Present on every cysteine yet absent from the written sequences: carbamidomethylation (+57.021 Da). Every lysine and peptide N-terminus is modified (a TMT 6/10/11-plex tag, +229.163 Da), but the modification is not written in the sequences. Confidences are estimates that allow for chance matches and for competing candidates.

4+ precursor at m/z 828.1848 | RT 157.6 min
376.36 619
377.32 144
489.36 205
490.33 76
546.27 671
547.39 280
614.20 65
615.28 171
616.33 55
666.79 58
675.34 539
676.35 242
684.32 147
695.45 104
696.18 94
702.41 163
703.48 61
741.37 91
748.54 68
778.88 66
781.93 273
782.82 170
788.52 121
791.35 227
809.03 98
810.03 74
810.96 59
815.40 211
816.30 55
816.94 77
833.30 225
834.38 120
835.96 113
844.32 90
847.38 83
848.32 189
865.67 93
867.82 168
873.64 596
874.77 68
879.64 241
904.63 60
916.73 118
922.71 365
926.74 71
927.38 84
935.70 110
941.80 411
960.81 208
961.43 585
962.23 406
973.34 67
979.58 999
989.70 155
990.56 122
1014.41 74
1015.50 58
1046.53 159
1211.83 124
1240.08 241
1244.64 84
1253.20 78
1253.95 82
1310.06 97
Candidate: SGAAVSMPGMM[Oxidation]DTVLNLGLNDTTIEGLK (0.45); alternatively SGAAVSMPGM[Oxidation]MDTVLNLGLNDTTIEGLK (0.45)
Too few site-determining ions to place the modification firmly.
Species: Paratrimastix pyriformis
Annotation (first sequence): 376.36 is y1 | 489.36 is y2 | 546.27 is y3 | 675.34 is y4 | 788.52 is y5 | 666.79 is y10++ | 695.45 is y11++ | 809.03 is y13++ | 865.67 is y14++ | 615.28 is b5 | 702.41 is b6 | 833.30 is b7 | 791.35 is b14++ | 847.38 is b15++ | 904.63 is b16++ | 961.43 is b17++ | 989.70 is b18++ | 684.32 is b6-H2O | 815.40 is b7-H2O | 781.93 is b14-H2O++ | 377.32 is y1 isotope | 490.33 is y2 isotope | 547.39 is y3 isotope | 616.33 is b5 isotope | 676.35 is y4 isotope | 703.48 is b6 isotope | 816.30 is b7-H2O isotope | 834.38 is b7 isotope

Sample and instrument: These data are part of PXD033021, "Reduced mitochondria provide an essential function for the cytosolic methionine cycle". Species of origin: Paratrimastix pyriformis. The sample was digested using trypsin. Run on Orbitrap Fusion, fragmented with CID. Low-resolution MS/MS; allow 0.5 m/z on fragment masses.